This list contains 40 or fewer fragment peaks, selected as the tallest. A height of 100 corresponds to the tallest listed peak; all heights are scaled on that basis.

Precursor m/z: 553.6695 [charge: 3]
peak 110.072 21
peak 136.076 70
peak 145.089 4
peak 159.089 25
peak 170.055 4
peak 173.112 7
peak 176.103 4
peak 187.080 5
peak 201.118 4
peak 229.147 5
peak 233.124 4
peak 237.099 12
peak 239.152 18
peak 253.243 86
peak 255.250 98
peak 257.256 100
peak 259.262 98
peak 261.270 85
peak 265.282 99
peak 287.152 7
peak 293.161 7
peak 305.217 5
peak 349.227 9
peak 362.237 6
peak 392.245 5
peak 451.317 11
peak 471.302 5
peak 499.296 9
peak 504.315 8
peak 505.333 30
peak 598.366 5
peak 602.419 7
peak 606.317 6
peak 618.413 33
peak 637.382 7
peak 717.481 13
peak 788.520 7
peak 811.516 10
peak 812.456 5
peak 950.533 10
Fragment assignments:
| m/z | ion |
|---|---|
| 451.317 | y(1) |
| 637.382 | y(3) |
| 505.333 | b(2) |
| 618.413 | b(3) |
| 717.481 | b(4) |
| 788.520 | b(5) |
| 136.076 | imm Y |
Proposed peptide: [TMTpro]-TVLVAAYGEK[TMTpro]
Certainty: confident
Runners-up: none
Modified residues: a TMTpro tag on the N-terminus and a TMTpro tag on K10
Precursor mass error: -2.0 ppm
Intensity explained: 18%
Order taken from the database: T1-V2, A6-Y7, G8-E9

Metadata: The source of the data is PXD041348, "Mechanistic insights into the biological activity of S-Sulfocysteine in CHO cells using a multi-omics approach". The sample was taken from Cricetulus griseus. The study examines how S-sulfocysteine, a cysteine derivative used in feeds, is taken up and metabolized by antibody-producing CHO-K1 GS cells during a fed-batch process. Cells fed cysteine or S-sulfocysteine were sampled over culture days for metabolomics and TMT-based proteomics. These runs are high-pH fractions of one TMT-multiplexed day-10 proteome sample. Conditions of this sample: run type: fraction series; strain: CHO-K1 GS; material: cells; extract: tryptic peptides, high pH reversed-phase fraction; fraction: fraction 3. Proteolysis: trypsin. Instrument | timsTOF Pro.